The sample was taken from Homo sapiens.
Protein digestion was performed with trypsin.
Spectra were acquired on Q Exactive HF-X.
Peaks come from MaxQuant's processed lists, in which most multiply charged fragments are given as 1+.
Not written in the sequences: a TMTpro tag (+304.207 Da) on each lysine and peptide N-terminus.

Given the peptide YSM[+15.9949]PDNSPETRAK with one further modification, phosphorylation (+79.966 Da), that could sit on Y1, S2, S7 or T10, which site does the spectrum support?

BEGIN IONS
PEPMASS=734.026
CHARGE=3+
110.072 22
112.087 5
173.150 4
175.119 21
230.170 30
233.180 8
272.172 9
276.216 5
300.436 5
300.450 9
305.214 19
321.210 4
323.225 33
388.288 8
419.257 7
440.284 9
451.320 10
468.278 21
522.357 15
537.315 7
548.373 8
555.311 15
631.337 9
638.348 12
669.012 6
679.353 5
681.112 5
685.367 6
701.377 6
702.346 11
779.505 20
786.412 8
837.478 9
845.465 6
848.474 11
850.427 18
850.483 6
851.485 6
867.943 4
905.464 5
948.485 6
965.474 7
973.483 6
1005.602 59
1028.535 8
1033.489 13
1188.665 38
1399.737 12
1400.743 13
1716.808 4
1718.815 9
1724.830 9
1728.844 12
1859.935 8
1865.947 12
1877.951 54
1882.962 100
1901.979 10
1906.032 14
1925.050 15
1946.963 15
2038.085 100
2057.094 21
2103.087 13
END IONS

What is seen for y4 at 779.505 and y6 at 1005.602 fits S7 and does not fit T10. ion(s): b2 at 555.311 and b3 at 702.346 | fits: S7 | does not fit: S2. b1 at 468.278, b2 at 555.311 and b3 at 702.346 can be explained by S7 but not by Y1. Answer: S7 (YSM[+15.9949]PDNS[+79.9663]PETRAK).

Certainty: very strong
Fragment assignments: {"y6": 1005.602, "y8-H3PO4": 1188.665, "b1": 468.278, "y4": 779.505, "cleaved tag": 305.214, "b5-CH4SO": 850.427, "y2": 522.357, "b2": 555.311, "y10-H3PO4": 1400.743, "b3-CH4SO": 638.348, "b3": 702.346, "y1": 451.320, "a1": 440.284, "imm. R-NH3": 112.087}